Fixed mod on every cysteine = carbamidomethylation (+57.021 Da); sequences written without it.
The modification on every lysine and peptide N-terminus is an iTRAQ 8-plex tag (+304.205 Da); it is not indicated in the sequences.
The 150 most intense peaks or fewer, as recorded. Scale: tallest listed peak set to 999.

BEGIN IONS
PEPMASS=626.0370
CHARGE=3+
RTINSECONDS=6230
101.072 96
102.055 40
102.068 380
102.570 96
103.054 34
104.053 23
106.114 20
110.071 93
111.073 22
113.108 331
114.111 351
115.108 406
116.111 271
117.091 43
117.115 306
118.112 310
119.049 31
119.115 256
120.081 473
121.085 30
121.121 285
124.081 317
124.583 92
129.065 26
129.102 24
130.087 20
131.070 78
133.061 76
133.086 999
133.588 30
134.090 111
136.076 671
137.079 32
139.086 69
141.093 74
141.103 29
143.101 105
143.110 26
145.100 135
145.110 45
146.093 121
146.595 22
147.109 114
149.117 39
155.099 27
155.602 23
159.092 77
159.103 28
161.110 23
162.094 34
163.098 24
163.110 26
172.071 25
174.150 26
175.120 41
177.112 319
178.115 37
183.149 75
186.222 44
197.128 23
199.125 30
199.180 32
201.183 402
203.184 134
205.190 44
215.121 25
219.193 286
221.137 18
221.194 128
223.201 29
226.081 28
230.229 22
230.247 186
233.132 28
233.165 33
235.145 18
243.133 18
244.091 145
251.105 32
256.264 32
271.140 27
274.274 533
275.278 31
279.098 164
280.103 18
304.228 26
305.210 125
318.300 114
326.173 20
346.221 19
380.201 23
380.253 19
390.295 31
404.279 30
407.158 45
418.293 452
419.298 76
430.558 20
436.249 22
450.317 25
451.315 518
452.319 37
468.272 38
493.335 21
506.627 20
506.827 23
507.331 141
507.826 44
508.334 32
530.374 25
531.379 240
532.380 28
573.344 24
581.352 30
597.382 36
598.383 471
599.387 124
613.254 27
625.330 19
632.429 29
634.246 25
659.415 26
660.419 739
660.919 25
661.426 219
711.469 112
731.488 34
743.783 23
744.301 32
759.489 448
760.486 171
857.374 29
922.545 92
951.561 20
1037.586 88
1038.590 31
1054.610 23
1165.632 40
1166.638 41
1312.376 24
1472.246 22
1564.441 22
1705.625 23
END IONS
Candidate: LLEVYDQLFK
P(correct): 0.99
Theoretical neutral mass: 1875.0967 Da
Mass error: -4.0 ppm
Bonds covered: 9 of 9
From protein: Nuclear pore complex protein Nup155 (NUP155, O75694)
Organism: Homo sapiens
Neutral mass: 1875.089 Da
Order not fixed by the main ion series: none
What each peak is:
- 451.315: y_1
- 598.383: y_2
- 711.469: y_3
- 418.293: b_1
- 531.379: b_2
- 660.419: b_3
- 759.489: b_4
- 922.545: b_5
- 1037.586: b_6
- 1165.632: b_7
- 581.352: y_2-NH3
- 390.295: a_1
- 632.429: a_3
- 731.488: a_4
- 101.072: Imm-Q
- 102.055: Imm-E
- 136.076: Imm-Y
- 305.210: whole tag
- 113.108: reporter ion
- 114.111: reporter ion
- 115.108: reporter ion
- 116.111: reporter ion
- 117.115: reporter ion
- 118.112: reporter ion
- 119.115: reporter ion
- 121.121: reporter ion
- 137.079: Imm-Y M+1
- 419.298: b_1 M+1
- 452.319: y_1 M+1
- 532.380: b_2 M+1
- 599.387: y_2 M+1
- 661.426: b_3 M+1
- 760.486: b_4 M+1
- 1038.590: b_6 M+1
- 1166.638: b_7 M+1

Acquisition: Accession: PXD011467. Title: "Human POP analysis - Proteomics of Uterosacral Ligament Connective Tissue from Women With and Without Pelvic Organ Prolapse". Origin (species): Homo sapiens. Tissue ground in liquid nitrogen, extracted in SDS/DTT/Tris buffer at 95 °C with sonication, tryptic digestion, iTRAQ labelling, LC-MS/MS on a Q Exactive. Sample conditions: material: uterosacral ligament connective tissue. The peptides come from proteins digested with trypsin. What were the spectra measured on? Q Exactive.